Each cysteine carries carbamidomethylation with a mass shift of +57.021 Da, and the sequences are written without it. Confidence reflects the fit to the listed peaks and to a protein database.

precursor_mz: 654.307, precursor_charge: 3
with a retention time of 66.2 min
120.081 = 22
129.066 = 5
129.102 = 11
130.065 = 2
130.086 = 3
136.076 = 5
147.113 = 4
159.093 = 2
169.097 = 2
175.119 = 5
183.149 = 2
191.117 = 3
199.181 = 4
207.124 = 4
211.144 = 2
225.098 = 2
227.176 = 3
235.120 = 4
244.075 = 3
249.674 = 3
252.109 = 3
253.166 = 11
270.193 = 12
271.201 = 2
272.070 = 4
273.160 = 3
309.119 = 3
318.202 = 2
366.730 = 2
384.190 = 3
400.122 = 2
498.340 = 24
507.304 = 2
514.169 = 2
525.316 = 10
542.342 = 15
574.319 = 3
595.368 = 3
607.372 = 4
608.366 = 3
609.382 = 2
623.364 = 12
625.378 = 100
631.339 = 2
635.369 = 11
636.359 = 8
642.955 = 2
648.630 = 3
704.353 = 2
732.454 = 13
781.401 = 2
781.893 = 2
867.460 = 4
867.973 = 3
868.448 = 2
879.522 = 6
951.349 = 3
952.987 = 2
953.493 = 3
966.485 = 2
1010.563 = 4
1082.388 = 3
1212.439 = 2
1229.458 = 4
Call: [-17.0265]-QCQNWNHMFPHPIIR, 0.99
Chemical formula: C88H125N27O21S2
Matched intensity: 32%
Cleavages seen: 11 of 14
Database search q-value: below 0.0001
Source protein: Prothrombin (f2, A0A8C4GZK5)
Residues: 132-146
Organism: Dicentrarchus labrax
Measured neutral mass: 1959.899 Da
Peak assignments:
* 120.081 = F immonium
* 159.093 = W immonium
* 175.119 = y1
* 244.075 = a2
* 249.674 = y4^2+
* 270.193 = y2-H2O
* 272.070 = b2
* 318.202 = y5^2+
* 366.730 = y6^2+
* 400.122 = b3
* 498.340 = y4
* 514.169 = b4
* 574.319 = y9^2+
* 631.339 = y10^2+
* 648.630 = precursor-NH3^3+
* 732.454 = y6
* 781.401 = y12^2+
* 879.522 = y7
* 951.349 = b7
* 1010.563 = y8
* 1082.388 = b8
* 1212.439 = b9-NH3
* 1229.458 = b9

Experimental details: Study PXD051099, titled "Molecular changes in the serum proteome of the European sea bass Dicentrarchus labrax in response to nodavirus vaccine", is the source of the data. Organism(s): Dicentrarchus labrax. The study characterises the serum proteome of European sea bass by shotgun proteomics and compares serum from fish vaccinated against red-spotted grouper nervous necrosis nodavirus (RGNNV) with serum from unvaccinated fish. Sample conditions: material: blood serum. The proteins were cleaved with trypsin. Instrument = Orbitrap Exploris 480.